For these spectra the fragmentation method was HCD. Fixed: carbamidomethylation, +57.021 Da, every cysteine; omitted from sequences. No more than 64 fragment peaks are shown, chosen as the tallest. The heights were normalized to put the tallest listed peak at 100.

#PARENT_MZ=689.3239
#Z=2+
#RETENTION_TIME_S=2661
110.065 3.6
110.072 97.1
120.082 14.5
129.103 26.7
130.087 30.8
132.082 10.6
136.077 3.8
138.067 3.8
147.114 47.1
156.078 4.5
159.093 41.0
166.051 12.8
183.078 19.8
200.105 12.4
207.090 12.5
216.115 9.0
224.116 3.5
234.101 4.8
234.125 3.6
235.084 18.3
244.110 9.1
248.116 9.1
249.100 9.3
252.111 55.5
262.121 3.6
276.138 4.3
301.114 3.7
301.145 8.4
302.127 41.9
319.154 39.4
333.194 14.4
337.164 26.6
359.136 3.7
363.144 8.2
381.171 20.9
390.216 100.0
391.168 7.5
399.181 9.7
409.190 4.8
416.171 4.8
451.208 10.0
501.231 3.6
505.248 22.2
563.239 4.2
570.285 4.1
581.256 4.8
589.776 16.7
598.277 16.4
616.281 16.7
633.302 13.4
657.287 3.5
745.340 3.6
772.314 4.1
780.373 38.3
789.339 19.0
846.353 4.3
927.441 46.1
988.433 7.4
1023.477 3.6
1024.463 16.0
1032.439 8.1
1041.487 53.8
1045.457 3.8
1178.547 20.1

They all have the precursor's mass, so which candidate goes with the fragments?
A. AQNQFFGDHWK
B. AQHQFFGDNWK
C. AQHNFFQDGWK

Answer: C (AQHNFFQDGWK).

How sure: secure, 99%
Annotated peaks: 110.072 is H immonium | 120.082 is F immonium | 129.103 is y1-H2O | 130.087 is y1-NH3 | 147.114 is y1 | 159.093 is W immonium | 183.078 is b2-NH3 | 200.105 is b2 | 216.115 is GW-CO internal | 224.116 is HN-CO internal | 234.125 is NF-CO internal | 244.110 is GW internal | 252.111 is HN internal | 262.121 is NF internal | 276.138 is FQ internal | 301.114 is QDG internal | 319.154 is b3-H2O | 333.194 is y2 | 337.164 is b3 | 359.136 is DGW internal | 390.216 is y3 | 399.181 is HNF internal | 409.190 is NFF internal | 451.208 is b4 | 505.248 is y4 | 570.285 is a5 | 581.256 is b5-NH3 | 589.776 is y9++ | 598.277 is b5 | 616.281 is y5-NH3 | 633.302 is y5 | 745.340 is b6 | 780.373 is y6 | 927.441 is y7 | 988.433 is b8 | 1023.477 is y8-H2O | 1024.463 is y8-NH3 | 1041.487 is y8 | 1045.457 is b9 | 1178.547 is y9